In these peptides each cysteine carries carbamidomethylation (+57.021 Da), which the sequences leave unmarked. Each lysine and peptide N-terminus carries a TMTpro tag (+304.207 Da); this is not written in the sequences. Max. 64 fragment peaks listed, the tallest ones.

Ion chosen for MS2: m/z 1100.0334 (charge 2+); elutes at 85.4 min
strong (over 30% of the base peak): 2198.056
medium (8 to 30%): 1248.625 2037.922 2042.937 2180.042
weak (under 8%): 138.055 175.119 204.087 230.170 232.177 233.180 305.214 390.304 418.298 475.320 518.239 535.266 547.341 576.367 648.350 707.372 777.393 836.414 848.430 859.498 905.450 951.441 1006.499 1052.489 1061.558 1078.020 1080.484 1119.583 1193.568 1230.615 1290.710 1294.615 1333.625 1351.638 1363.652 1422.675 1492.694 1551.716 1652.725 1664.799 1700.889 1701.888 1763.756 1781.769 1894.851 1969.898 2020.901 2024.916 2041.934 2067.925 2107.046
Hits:
1) LECEDELTGAEISCLR [99%]
Mods: only the fixed ones | Calculated mass: 2198.0520 Da | Error: +0.1 ppm | Protein: Guanylate cyclase soluble subunit beta-1 (Gucy1b1, P20595) | Location: 290-305 | Order not fixed by the main ion series: S13-L15
Ions assigned:
175.119 y1
305.214 tag ion
390.304 a1
418.298 b1
518.239 y4-NH3
535.266 y4
547.341 b2
648.350 y5
707.372 b3
777.393 y6
836.414 b4
848.430 y7
905.450 y8
951.441 b5
1006.499 y9
1052.489 a6
1080.484 b6
1119.583 y10
1193.568 b7
1230.615 y11-H2O
1248.625 y11
1294.615 b8
1333.625 b9-H2O
1351.638 b9
1363.652 y12
1422.675 b10
1492.694 y13
1551.716 b11
1652.725 y14
1664.799 b12
1763.756 y15-H2O
1781.769 y15

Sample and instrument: Material from Rattus norvegicus was analysed. Digest: trypsin. Recorded on Q Exactive HF.